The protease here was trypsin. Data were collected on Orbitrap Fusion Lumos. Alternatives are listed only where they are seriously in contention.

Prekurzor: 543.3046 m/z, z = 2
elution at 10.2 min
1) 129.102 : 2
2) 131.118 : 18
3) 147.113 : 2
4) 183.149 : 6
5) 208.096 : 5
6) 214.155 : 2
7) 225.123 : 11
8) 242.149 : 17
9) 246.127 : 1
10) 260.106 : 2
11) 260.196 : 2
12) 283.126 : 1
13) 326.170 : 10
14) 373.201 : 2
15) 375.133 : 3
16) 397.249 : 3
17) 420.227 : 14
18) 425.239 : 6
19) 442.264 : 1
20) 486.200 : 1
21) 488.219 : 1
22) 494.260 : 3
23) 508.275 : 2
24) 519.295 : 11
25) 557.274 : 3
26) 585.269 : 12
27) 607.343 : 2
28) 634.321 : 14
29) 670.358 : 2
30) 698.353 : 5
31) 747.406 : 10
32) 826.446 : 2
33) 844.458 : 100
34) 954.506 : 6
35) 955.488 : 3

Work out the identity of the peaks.
y1-H2O (129.102), y1 (147.113), a2 (214.155), b2-NH3 (225.123), b2 (242.149), int. VC[Carbamidomethyl] (260.106), y2 (260.196), int. PLD (326.170), int. DVC[Carbamidomethyl] (375.133), y3 (420.227), int. PLDV (425.239), int. LDVC[Carbamidomethyl] (488.219), y4 (519.295), int. PLDVC[Carbamidomethyl] (585.269), y5 (634.321), int. PLDVC[Carbamidomethyl]I (698.353), y6 (747.406), y7-H2O (826.446), y7 (844.458), y8-H2O (954.506), y8-NH3 (955.488)

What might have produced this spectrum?
IQPLDVC[Carbamidomethyl]IK (confidence 99%)

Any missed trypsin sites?
Zero missed sites.

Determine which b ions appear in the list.
b2.